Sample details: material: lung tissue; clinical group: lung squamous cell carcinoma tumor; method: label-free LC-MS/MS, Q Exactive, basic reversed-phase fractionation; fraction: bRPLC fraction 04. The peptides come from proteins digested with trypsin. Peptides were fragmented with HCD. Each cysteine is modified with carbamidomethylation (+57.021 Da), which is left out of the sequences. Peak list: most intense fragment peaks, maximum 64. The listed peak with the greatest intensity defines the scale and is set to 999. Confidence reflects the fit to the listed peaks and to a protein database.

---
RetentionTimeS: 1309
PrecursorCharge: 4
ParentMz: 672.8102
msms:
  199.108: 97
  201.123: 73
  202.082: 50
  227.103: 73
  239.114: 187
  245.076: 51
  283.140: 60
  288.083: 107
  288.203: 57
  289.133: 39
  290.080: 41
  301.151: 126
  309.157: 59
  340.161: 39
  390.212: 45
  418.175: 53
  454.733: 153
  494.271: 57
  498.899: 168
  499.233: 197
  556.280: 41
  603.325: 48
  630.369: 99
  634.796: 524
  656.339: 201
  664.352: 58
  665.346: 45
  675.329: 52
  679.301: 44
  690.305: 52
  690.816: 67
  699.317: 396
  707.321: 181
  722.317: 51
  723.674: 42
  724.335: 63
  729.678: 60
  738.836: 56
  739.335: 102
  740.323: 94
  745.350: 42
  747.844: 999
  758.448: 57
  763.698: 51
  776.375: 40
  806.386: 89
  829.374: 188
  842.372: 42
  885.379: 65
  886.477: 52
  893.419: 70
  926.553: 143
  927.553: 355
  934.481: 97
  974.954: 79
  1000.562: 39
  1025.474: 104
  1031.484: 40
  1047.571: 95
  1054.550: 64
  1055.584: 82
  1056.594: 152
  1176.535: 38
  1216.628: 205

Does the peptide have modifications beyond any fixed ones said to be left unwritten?
Modified: yes (carbamylation on the N-terminus).

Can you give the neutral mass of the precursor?
The value is 2687.212 Da, the product of (m/z − 1.00728) and 4.

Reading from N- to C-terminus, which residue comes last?
Arginine [R].

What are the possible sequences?
1. [Carbamyl]-EDITHTYKYPEGSSEEREAFTR [99%]

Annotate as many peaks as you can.
494.271 (y(4)); 390.212 (y(6)^2+); 454.733 (y(7)^2+); 634.796 (y(11)^2+); 699.317 (y(12)^2+); 747.844 (y(13)^2+); 498.899 (y(13)^3+); 829.374 (y(14)^2+); 893.419 (y(15)^2+); 974.954 (y(16)^2+); 1025.474 (y(17)^2+); 729.678 (y(18)^3+); 288.083 (b(2)); 740.323 (b(6)); 1031.484 (b(8)); 739.335 (b(12)^2+); 690.305 (y(12)-H2O^2+); 738.836 (y(13)-H2O^2+); 722.317 (b(6)-H2O); 885.379 (b(7)-H2O); 1176.535 (b(9)-H2O); 199.108 (int. PE-CO); 227.103 (int. PE); 239.114 (int. TH); 340.161 (int. THT); 556.280 (int. TYKY); 499.233 (y(13)^3+ M+1)

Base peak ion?
You are looking at y(13)^2+ at m/z 747.844, which corresponds to the last 13 residues (PEGSSEEREAFTR), charge 2+.

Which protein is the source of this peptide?
Protein-glutamine gamma-glutamyltransferase 2 (TGM2, P21980), residues 437 to 458.

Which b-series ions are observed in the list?
b2, b6, b8 and b12.

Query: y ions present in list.
y4, y6, y7, y11, y12, y13, y14, y15, y16, y17 and y18.